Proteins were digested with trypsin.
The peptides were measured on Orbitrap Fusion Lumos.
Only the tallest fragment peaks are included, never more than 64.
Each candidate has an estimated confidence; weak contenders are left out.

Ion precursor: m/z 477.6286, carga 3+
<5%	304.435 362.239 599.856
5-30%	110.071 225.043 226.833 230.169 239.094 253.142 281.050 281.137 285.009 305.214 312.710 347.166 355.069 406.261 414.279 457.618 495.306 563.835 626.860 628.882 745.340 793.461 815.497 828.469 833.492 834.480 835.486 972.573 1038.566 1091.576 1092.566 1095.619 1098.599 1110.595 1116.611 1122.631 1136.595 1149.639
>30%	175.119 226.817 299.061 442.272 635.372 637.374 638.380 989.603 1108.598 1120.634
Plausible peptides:
* [+304.2071]-HPLK[+304.2071]GDR [65%]
* anything else [35%]
Fragment ions:
m/z 110.071: imm H
m/z 175.119: y1
m/z 305.214: tag ion
m/z 347.166: y3
m/z 414.279: a1
m/z 442.272: b1
m/z 495.306: y6^2+
m/z 628.882: b6^2+
m/z 815.497: PLK[+304.2071]GD internal
m/z 972.573: y6-NH3
m/z 989.603: y6